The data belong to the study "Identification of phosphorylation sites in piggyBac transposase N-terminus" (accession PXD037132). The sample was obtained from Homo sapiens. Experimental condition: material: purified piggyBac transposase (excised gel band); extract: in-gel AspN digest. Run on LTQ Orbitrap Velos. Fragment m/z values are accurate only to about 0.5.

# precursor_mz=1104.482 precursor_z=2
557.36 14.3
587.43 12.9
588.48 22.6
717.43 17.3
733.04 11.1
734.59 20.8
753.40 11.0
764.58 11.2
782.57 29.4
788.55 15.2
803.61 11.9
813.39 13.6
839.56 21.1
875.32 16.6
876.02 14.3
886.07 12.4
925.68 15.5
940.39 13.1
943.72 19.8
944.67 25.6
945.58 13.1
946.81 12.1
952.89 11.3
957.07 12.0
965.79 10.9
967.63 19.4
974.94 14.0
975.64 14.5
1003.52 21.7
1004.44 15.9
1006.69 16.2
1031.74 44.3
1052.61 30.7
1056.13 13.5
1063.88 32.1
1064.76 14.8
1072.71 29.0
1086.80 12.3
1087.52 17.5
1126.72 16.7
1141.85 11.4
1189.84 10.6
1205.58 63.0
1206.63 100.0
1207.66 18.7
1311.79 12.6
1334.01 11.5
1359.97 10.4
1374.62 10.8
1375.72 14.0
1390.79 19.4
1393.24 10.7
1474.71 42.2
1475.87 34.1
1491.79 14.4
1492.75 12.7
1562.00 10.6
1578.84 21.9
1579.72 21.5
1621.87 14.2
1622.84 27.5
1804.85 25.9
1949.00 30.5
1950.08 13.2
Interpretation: DASINESTGKPQM[+15.9949]VM[+15.9949]YYNQ (confident)
Molecular formula: C92H142N24O35S2
Explained intensity: 34%
Order not shown by the fragments: D1-E6, P11-M13, Y16-N18
Marked peaks: 587.43 y4; 717.43 b7; 734.59 y5; 875.32 b9; 1003.52 b10; 1004.44 b10 iso1; 1031.74 b18++; 1205.58 y9; 1375.72 b13; 1390.79 y11; 1474.71 b14; 1475.87 b14 iso1; 1491.79 y12; 1492.75 y12 iso1; 1578.84 y13; 1579.72 y13 iso1; 1621.87 b15; 1804.85 y15-NH3